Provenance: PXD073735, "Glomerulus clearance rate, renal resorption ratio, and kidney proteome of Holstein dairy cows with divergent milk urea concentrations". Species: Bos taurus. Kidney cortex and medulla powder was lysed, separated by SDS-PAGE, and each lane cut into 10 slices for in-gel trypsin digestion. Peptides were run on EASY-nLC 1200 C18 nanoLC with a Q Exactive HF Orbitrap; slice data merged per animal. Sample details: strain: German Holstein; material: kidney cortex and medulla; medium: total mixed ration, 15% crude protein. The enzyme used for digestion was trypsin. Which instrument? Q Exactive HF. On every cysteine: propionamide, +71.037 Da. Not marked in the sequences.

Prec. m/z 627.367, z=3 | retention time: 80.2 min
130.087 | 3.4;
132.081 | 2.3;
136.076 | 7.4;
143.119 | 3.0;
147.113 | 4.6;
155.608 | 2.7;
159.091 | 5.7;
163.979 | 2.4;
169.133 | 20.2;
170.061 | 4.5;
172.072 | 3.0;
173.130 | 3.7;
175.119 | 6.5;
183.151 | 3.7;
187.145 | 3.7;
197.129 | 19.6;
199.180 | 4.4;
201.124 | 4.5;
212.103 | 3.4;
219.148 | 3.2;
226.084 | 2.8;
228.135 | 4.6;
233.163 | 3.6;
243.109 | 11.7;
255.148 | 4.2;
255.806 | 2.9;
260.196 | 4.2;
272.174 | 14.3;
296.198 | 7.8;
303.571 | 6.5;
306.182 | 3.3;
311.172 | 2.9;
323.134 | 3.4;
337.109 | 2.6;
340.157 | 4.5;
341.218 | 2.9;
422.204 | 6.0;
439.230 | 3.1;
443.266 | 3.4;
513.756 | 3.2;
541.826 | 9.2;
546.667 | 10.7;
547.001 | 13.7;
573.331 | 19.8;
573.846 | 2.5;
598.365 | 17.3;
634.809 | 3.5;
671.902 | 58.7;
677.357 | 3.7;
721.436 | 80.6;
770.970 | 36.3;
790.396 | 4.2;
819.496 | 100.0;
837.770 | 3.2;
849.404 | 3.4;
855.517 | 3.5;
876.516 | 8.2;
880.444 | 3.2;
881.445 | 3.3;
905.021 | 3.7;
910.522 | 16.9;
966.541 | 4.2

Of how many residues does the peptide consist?
Its length is 17 residues.

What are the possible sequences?
AGNPVVFLVQSIINRPR
P(correct): 99%

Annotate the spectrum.
169.133 -> internal PV-CO | 172.072 -> internal GN | 173.130 -> internal SI-CO | 175.119 -> y1 | 197.129 -> internal PV | 201.124 -> internal SI | 212.103 -> internal NP | 226.084 -> b3-NH3 | 228.135 -> internal VQ | 243.109 -> b3 | 255.148 -> y2-NH3 | 272.174 -> y2 | 296.198 -> internal PVV | 311.172 -> internal NPV | 323.134 -> b4-NH3 | 340.157 -> b4 | 341.218 -> internal LVQ | 422.204 -> b5-NH3 | 439.230 -> b5 | 443.266 -> internal PVVF | 541.826 -> y9^2+ | 546.667 -> y14^3+ | 547.001 -> y14^3+ 13C | 598.365 -> y10^2+ | 671.902 -> y11^2+ | 721.436 -> y12^2+ | 770.970 -> y13^2+ | 819.496 -> y14^2+ | 855.517 -> y7 | 876.516 -> y15^2+ | 905.021 -> y16^2+ | 966.541 -> y8-NH3